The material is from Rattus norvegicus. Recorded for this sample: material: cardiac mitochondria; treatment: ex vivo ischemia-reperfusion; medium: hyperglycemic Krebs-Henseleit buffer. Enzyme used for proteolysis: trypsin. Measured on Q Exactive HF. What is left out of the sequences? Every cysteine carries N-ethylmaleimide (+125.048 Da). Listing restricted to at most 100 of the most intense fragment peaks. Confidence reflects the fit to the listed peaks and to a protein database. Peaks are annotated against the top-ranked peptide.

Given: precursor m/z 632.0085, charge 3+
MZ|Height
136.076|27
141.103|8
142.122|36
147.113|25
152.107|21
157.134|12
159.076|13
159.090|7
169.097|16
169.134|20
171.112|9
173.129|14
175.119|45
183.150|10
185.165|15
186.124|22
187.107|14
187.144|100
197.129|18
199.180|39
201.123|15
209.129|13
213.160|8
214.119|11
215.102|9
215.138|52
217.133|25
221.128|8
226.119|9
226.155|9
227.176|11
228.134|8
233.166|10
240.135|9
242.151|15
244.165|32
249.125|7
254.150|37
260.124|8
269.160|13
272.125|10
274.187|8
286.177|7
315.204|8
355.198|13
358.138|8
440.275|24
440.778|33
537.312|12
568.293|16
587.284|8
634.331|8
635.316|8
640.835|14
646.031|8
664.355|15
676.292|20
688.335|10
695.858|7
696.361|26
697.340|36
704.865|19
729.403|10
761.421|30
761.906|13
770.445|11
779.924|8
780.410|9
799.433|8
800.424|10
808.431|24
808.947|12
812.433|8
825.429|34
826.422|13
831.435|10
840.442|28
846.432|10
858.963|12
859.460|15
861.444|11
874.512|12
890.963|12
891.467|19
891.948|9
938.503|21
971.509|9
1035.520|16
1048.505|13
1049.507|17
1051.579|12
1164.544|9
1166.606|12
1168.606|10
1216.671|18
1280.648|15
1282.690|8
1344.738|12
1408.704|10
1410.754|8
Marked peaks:
mz,ion
175.12,y1
187.14,a2
197.13,b2-H2O
215.14,b2
244.17,a3
254.15,b3-H2O
260.12,TGT internal
274.19,y2
355.20,b4-H2O
568.29,y4
640.84,y10++
695.86,y11-H2O++
696.36,y11-NH3++
697.34,y5
704.87,y11++
729.40,y12-CH4SO++
761.42,y12++
825.43,y6
831.44,y14-H2O++
840.44,y14++
858.96,y15-CH4SO++
859.46,y15-CH4SO++ isotope
874.51,y7-CH4SO
890.96,y15++
891.47,y15++ isotope
938.50,y7
1051.58,y8
1166.61,y9
1216.67,y10-CH4SO
1280.65,y10
1408.70,y11
Interpretation: LTGTIQNDILKEFM(ox)VR (99%)
Precursor error: +0.4 ppm
Explained intensity: 43%
Backbone bonds with an ion: 13 of 15
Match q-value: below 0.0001
Protein: Methylmalonyl-CoA mutase, mitochondrial (Mmut, D3ZKG1)
Residues: 296-311